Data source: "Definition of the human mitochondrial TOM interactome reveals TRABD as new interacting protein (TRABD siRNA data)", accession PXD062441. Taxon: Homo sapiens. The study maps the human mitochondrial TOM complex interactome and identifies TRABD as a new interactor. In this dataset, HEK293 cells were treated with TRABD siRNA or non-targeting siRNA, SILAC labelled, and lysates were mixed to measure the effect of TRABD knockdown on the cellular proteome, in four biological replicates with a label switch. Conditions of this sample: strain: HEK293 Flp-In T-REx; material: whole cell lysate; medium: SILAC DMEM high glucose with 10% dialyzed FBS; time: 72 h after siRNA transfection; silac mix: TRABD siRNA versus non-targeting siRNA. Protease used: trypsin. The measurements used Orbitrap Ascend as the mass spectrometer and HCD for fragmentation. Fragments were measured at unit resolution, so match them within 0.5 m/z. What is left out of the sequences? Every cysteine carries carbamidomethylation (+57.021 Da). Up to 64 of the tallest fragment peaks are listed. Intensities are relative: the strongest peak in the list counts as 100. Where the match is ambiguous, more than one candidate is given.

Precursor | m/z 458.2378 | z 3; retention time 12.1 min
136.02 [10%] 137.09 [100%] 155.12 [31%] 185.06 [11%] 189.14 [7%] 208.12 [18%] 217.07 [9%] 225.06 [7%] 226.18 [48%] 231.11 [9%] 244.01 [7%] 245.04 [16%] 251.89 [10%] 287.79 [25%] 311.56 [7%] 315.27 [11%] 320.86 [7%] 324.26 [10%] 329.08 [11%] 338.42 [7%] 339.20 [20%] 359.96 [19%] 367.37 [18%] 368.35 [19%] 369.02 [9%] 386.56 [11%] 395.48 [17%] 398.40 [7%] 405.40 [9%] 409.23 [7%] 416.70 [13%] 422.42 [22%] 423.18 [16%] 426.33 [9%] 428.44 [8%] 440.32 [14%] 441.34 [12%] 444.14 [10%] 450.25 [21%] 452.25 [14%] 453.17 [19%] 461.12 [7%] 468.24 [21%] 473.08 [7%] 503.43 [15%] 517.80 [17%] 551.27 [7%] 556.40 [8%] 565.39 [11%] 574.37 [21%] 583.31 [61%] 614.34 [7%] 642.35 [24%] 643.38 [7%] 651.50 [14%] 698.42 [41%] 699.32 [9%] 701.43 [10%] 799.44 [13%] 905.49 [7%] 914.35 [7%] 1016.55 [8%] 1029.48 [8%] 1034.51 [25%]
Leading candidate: AK[Label:13C(6)15N(2)]K[Label:13C(6)15N(2)]DDTDDEIAK[Label:13C(6)15N(2)] (prob. 99%)
PTMs: a heavy SILAC label on K2, a heavy SILAC label on K3 and a heavy SILAC label on K12; Formula: C37[13C]18H93N9[15N]6O24; Calculated monoisotopic mass: 1371.6944 Da; Share of listed intensity explained: 58%; Taxon: Homo sapiens; Neutral mass: 1371.692 Da
Matched peaks: [(137.09, "y1-H2O"), (155.12, "y1"), (208.12, "b2"), (226.18, "y2"), (287.79, "b5²⁺"), (338.42, "b6²⁺"), (339.20, "y3"), (450.25, "y4-H2O"), (452.25, "precursor-H2O³⁺"), (453.17, "b8²⁺"), (468.24, "y4"), (517.80, "b9²⁺"), (556.40, "b5-H2O"), (565.39, "b10-H2O²⁺ or y5-H2O"), (574.37, "b5 or b10²⁺"), (583.31, "y5"), (642.35, "y11-H2O²⁺"), (651.50, "y11²⁺"), (698.42, "y6"), (699.32, "y6 13C"), (799.44, "y7"), (905.49, "b8"), (914.35, "y8"), (1029.48, "y9"), (1034.51, "b9")]